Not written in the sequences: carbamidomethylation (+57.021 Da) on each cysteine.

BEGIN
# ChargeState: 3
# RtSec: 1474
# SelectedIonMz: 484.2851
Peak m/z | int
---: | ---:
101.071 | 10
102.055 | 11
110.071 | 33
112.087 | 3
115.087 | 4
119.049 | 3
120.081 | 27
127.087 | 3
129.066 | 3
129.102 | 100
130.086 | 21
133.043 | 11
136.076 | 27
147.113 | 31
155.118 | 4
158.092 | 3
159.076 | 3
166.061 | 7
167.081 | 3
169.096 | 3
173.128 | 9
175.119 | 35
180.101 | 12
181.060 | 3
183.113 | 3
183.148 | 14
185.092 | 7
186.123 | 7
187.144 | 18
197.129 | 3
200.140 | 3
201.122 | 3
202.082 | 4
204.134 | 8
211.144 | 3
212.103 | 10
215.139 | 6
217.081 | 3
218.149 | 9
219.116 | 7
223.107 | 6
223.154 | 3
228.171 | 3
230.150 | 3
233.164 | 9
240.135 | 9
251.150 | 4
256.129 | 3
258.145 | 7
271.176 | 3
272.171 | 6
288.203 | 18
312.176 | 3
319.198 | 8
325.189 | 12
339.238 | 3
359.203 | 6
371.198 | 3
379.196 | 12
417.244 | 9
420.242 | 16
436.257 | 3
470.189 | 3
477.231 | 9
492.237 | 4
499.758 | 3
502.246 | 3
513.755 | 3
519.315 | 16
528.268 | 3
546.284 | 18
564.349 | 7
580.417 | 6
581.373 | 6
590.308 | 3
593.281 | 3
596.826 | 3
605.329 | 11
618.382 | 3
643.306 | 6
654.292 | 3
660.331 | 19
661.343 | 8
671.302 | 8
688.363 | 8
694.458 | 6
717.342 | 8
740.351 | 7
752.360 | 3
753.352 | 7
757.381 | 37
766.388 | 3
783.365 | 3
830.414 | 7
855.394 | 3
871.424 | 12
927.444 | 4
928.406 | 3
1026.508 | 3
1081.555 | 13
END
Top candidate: IKKPINPNEEIR (very high, 99%)
Mods: none | From protein: TGM1 (MEDL_25319, A0A8S3RWN7)
Identified fragments:
y6+: 757.381
y1+: 175.119
y5+: 660.331
y4+: 546.284
y2+: 288.203
y9+: 1081.555
int(PIN): 325.189
y7+: 871.424
y6++: 379.196
y10++: 605.329
imm(E): 102.055
y3+: 417.244
y6-NH3+: 740.351
y5-NH3+: 643.306
b6+: 694.458
b5+: 580.417
y10-NH3++: 596.826
y1-NH3+: 158.092
y4-H2O+: 528.268
imm(R-NH3): 112.087
int(PNEE): 470.189
y2-NH3+: 271.176
int(KPI): 339.238

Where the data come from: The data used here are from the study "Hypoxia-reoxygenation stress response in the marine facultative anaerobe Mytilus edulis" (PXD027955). Taxon: Mytilus edulis. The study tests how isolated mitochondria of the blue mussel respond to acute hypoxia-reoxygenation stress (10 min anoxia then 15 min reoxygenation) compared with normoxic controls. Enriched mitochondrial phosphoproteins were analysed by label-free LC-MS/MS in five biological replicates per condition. Experimental condition: material: digestive gland mitochondria; extract: phosphoprotein enrichment; treatment: normoxic control. Enzyme: trypsin. Instrument = Q Exactive.